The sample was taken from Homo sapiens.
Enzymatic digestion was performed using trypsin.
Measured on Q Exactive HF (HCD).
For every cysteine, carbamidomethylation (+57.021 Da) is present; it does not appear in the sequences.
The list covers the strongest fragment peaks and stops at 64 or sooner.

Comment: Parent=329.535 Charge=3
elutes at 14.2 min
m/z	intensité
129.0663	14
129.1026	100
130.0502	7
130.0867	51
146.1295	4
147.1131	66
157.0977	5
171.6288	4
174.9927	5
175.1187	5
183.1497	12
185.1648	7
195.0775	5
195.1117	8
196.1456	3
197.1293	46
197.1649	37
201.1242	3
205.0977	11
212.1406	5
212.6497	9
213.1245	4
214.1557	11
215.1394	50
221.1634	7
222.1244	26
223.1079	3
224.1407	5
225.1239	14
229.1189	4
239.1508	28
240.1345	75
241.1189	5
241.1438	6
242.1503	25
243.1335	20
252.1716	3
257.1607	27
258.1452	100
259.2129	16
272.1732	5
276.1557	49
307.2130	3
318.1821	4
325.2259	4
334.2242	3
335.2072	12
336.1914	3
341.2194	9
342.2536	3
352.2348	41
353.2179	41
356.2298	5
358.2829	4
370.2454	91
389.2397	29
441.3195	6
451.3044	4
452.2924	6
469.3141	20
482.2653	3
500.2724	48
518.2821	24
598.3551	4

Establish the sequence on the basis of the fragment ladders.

The precursor's neutral mass is 985.583 Da, given m/z 329.535 and charge 3+.

The y series is read from the C-terminus and starts from water plus a proton (19.018):
y1 147.1131: +128.0953 = K
y2 276.1557: +129.0426 = E
y3 389.2397: +113.0840 = L/I
y4 518.2821: +129.0424 = E
Gap from the last y ion to MH+: 468.31 = residues left unassigned

b series from the N-terminal end, starting value H+ (1.007):
b2 257.1607: +256.1534 = maybe K + Q; order not shown
b3 370.2454: +113.0847 = L/I
b4 469.3141: +99.0687 = V
b5 598.3551: +129.0410 = E
Interval from the last b ion to the full peptide (MH+ less H2O): 370.22 = residues left unassigned

Partial sequence: [256.1534]LVELEK. L stands for leucine or isoleucine, which have the same mass.

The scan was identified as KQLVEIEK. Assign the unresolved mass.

- KQ: calculated 256.154, observed 256.1534
Calculated mass 985.581 Da; observed 985.583 Da.

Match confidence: almost certain
Marked peaks:
- 258.1452: y2-18
- 129.1026: y1-18
- 370.2454: b3
- 240.1345: b2-17
- 147.1131: y1
- 130.0867: y1-17
- 215.1394: int EI-28
- 276.1557: y2
- 500.2724: y4-18
- 352.2348: b3-18
- 353.2179: b3-17
- 389.2397: y3
- 239.1508: b2-18
- 257.1607: b2
- 242.1503: int QL
- 518.2821: y4
- 469.3141: b4
- 243.1335: int EI
- 225.1239: int EI-18
- 214.1557: int QL-28
- 341.2194: int QLV
- 441.3195: a4
- 229.1189: int VE
- 598.3551: b5
- 451.3044: b4-18
- 201.1242: int VE-28
- 342.2536: a3